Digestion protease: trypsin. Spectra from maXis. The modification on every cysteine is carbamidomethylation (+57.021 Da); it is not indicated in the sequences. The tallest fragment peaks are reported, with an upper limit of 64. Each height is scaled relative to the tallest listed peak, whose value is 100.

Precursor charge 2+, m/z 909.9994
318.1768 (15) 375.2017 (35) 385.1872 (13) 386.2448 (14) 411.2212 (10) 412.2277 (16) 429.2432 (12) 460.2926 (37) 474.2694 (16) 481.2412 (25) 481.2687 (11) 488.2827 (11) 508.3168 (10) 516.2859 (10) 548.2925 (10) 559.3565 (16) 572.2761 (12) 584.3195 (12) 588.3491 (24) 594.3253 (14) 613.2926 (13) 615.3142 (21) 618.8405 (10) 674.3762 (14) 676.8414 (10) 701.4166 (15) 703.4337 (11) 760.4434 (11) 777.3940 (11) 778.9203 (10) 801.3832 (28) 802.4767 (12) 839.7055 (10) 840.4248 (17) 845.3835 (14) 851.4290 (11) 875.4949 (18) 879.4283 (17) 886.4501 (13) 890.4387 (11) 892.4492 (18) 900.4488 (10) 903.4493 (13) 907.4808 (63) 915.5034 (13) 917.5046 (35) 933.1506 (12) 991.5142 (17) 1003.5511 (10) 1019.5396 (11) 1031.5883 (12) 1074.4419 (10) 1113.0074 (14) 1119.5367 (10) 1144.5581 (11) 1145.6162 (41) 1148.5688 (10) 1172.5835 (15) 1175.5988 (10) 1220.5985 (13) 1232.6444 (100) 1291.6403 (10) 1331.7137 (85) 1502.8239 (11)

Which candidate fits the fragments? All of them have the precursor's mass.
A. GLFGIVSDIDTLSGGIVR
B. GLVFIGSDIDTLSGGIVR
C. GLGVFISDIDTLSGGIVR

Final answer: A, GLFGIVSDIDTLSGGIVR.

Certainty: very strong, 99%
Fragment ions: {"y6": 588.3491, "y7": 701.4166, "y8": 802.4767, "y9": 917.5046, "y11": 1145.6162, "y12": 1232.6444, "y13": 1331.7137, "b3": 318.1768, "b4": 375.2017, "b5": 488.2827, "b7": 674.3762, "a5": 460.2926}